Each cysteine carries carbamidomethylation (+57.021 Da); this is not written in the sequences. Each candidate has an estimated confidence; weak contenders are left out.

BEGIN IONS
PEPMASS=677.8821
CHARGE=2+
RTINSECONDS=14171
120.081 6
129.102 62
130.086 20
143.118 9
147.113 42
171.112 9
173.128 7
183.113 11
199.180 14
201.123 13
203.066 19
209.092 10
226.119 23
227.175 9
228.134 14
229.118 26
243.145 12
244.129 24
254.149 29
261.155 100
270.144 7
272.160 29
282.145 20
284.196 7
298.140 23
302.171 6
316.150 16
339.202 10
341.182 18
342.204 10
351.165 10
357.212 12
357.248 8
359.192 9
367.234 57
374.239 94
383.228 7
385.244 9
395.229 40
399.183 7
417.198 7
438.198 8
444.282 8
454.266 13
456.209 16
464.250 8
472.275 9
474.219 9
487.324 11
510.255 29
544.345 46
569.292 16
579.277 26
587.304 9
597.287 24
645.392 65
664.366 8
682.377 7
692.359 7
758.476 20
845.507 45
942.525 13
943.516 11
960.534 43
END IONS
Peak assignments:
ion	m/z
y2	261.155
y3	374.239
y6	645.392
y1-18	129.102
a4	367.234
y5	544.345
y8	845.507
y9	960.534
y1	147.113
b4	395.229
a3	254.149
b5	510.255
internal-LTG	272.160
b6-18	579.277
internal-LD	229.118
y2-17	244.129
b6	597.287
internal-LDS-18	298.140
b3	282.145
y7	758.476
y1-17	130.086
internal-DS	203.066
internal-LDS	316.150
a6	569.292
internal-LN	228.134
internal-LL-28	199.180
internal-SL	201.123
y9-18	942.525
y2-18	243.145
y3-17	357.212
y4	487.324
internal-SL-18	183.113
y9-17	943.516
internal-LLD	342.204
internal-LTGI	385.244
internal-SLTG	359.192
internal-GL-28	143.118
internal-LL	227.175
internal-GL	171.112
b7-18	692.359
internal-GLL	284.196
internal-DSLT	417.198
internal-SL-28	173.128
internal-SLT	302.171
Peptide: [-17.0265]-QGLLDSLTGILNK
Assignment confidence: confident
Explained intensity: 85%
Cleavages seen: 10 of 12
From protein: BPI fold-containing family A member 1 (BPIFA1, Q9NP55)
Order taken from the database: Q1-L3

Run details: Sample organism: Homo sapiens. Peptide fragmentation: HCD.